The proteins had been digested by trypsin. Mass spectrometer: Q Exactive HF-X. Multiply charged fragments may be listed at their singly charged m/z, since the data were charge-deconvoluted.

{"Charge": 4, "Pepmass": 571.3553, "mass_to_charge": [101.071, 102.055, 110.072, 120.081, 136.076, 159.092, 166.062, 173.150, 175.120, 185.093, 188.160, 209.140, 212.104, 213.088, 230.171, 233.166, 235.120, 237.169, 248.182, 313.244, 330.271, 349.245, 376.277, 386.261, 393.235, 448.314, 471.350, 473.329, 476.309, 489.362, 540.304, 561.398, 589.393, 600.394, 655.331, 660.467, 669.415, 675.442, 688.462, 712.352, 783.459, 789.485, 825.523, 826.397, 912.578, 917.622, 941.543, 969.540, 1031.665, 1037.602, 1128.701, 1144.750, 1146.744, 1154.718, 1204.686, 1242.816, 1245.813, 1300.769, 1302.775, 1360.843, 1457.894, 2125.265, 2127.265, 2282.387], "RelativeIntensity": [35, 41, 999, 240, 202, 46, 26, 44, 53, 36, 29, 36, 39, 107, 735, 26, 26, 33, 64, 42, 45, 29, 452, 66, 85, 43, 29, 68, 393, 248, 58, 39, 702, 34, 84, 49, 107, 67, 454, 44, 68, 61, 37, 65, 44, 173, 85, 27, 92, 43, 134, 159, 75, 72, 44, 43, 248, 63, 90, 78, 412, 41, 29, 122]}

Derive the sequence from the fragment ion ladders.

Neutral mass 2281.392 Da (precursor m/z 571.3553, 4+).

The y series is read from the C-terminus and starts from water plus a proton (19.018):
y1 376.277: +357.259 = K(+229.16)
y2 489.362: +113.085 = L/I
y3 675.442: +186.080 = W
y4 789.485: +114.043 = N
y5 1146.744: +357.259 = K(+229.16)
y6 1245.813: +99.069 = V
y7 1360.843: +115.030 = D
y8 1457.894: +97.051 = P
Last y -> MH+ (whole peptide): 824.51 = a gap of unknown composition

b series, N-terminal end first, starting from the mass of a proton (1.007):
b2 476.309: +475.302 = a gap, perhaps F + V, after taking off the terminal +229.16
b3 589.393: +113.084 = L/I
b4 688.462: +99.069 = V
b5 825.523: +137.061 = H
b7 1037.602: +212.079 = a gap, perhaps D + P

The steps fix [gap 475.302]LVHPDVK(+229.16)NWLK(+229.16), where a mass stands for residues that they leave open. Read L as L or I.

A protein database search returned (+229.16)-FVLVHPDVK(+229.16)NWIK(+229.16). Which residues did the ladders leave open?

475.302 Da is (+229.16)-FV, whose residues add up to 475.300.
Its calculated mass is 2281.392 Da, and the precursor gives 2281.392.

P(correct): 99%
Assigned peaks:
110.072 H immonium
120.081 F immonium
159.092 W immonium
185.093 PD-CO internal
213.088 PD internal
230.171 intact tag
235.120 HP internal
349.245 a1
376.277 y1
448.314 a2
471.350 y2-H2O
476.309 b2
489.362 y2
561.398 a3
589.393 b3
660.467 a4
669.415 PDVK(+229.16) internal
675.442 y3
688.462 b4
783.459 PDVK(+229.16)N internal
789.485 y4
825.523 b5
969.540 PDVK(+229.16)NW internal
1037.602 b7
1146.744 y5
1245.813 y6
1360.843 y7
1457.894 y8